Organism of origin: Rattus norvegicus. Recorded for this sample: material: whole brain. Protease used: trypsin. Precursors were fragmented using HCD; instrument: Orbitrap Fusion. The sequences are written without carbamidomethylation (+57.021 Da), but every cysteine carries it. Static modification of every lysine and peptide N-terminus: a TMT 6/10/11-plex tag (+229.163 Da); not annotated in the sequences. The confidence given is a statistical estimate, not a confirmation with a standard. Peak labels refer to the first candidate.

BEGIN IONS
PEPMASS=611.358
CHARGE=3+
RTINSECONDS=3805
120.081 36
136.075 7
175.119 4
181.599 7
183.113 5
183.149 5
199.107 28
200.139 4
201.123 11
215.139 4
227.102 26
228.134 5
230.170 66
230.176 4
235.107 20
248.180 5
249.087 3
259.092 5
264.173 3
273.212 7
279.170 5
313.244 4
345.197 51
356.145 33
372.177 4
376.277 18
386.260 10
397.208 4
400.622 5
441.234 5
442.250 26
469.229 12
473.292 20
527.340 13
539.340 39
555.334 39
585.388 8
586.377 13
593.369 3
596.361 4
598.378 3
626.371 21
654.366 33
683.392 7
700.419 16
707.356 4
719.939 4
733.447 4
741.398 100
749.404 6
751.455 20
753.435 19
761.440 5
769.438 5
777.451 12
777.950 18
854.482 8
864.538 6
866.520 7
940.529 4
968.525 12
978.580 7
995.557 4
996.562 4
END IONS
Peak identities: 120.081 [immonium F], 200.139 [int(LN-CO)], 228.134 [int(LN)], 230.170 [cleaved tag], 279.170 [y2], 345.197 [b1], 397.208 [int(PLAD)], 442.250 [b2], 473.292 [int(KD)], 527.340 [a3], 555.334 [b3], 586.377 [int(IKD)], 598.378 [a4], 626.371 [b4], 700.419 [int(NIKD)], 719.939 [b9++], 733.447 [y4-H2O], 741.398 [b5], 751.455 [y4], 777.451 [b10++], 777.950 [b10++ isotope], 854.482 [b6], 864.538 [y5], 940.529 [a7], 968.525 [b7], 978.580 [y6]
Candidate: DPLADLNIKDFL (confidence 0.99)
Modified residues: only the fixed ones
Elemental formula: C79[13C]8H140N16[15N]2O24
Stretches of unproven order: F11-L12